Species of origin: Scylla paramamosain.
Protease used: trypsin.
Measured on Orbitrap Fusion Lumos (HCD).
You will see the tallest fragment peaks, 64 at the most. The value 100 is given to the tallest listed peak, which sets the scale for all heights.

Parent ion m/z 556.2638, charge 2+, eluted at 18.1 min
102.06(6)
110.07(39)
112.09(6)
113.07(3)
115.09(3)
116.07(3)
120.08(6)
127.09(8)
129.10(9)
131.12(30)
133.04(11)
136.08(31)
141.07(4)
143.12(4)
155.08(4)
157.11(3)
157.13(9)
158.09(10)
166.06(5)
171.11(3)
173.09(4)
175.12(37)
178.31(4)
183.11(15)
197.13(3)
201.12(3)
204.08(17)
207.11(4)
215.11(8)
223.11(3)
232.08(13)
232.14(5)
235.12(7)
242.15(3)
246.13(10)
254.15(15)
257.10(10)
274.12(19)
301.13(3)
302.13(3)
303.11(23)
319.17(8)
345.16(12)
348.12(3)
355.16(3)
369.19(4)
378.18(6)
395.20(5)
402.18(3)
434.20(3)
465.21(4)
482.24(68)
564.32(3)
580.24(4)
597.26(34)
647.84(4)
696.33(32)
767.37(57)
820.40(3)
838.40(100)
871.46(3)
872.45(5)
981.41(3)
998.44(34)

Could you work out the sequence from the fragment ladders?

The precursor has m/z 556.2638 and charge 2+, which gives a neutral mass of 1110.513 Da.

y series | from C-terminus | start H2O + H+ (19.018):
y1 175.12: +156.10 = R
y2 232.14: +57.02 = G
y3 395.20: +163.06 = Y
y4 482.24: +87.04 = S
y5 597.26: +115.02 = D
y6 696.33: +99.07 = V
y7 767.37: +71.04 = A
y8 838.40: +71.03 = A
y9 998.44: +160.04 = C(+57.02)
What is left from the last y ion to MH+: 113.08 = L/I

b ladder as read from the N-terminus, with a proton (1.007) as the base:
b2 274.12: +273.11 = a mass that would fit C(+57.02) + L/I, or S + W
b3 345.16: +71.04 = A

Sequence matched: IC[Carbamidomethyl]AAVDSYGR (theoretical mass 1110.513 Da). The ladders do not distinguish L from I.

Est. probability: 99%
Fragment assignments:
- 112.09: imm R-NH3
- 133.04: imm C(cam)
- 136.08: imm Y
- 143.12: internal AV-CO
- 157.11: y_1-H2O
- 158.09: y_1-NH3
- 171.11: internal AV
- 175.12: y_1
- 204.08: internal C[Carbamidomethyl]A-CO
- 215.11: y_2-NH3
- 232.08: internal C[Carbamidomethyl]A
- 232.14: y_2
- 242.15: internal AAV
- 246.13: a_2
- 274.12: b_2
- 302.13: internal VDS
- 303.11: internal C[Carbamidomethyl]AA
- 345.16: b_3
- 378.18: y_3-NH3
- 395.20: y_3
- 402.18: internal C[Carbamidomethyl]AAV
- 465.21: y_4-NH3
- 482.24: y_4
- 580.24: y_5-NH3
- 597.26: y_5
- 696.33: y_6
- 767.37: y_7
- 820.40: y_8-H2O
- 838.40: y_8
- 981.41: y_9-NH3
- 998.44: y_9